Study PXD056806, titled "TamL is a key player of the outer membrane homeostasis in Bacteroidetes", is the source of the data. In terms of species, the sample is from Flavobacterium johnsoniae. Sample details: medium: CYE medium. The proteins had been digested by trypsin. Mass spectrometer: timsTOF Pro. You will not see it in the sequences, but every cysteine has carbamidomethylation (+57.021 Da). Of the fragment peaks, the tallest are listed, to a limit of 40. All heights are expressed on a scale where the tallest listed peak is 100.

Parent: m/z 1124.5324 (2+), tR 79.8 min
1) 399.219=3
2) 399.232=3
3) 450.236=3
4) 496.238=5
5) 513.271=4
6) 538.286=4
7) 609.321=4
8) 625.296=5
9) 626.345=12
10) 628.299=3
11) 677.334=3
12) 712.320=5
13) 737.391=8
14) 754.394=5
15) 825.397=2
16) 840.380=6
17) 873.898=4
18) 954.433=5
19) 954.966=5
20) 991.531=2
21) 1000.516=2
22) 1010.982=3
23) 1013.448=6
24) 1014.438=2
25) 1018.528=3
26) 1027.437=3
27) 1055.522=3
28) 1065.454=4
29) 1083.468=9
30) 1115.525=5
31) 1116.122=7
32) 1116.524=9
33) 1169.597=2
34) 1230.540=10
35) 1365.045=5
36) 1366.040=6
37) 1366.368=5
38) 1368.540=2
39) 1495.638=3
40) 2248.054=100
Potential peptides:
1. DLLGNIQTYFAGDQSSDFTR, 0.90
Monoisotopic mass: 2247.0444 Da | Explained intensity: 68% | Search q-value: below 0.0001 | Order taken from the database: D1-G4, T8-Y9, A11-D13, S16-R20
Identified fragments: parent at 2248.05, b6 at 626.35, y11 at 1230.54, y10 at 1083.47, b7-NH3 at 737.39, y7 at 840.38, y5 at 625.30, b7 at 754.39, parent-H2O²⁺ at 1115.53, b5-NH3 at 496.24, y6 at 712.32, b6-NH3 at 609.32, b5 at 513.27, y10-H2O at 1065.45, b4 at 399.22, b9 at 1018.53, b9-H2O at 1000.52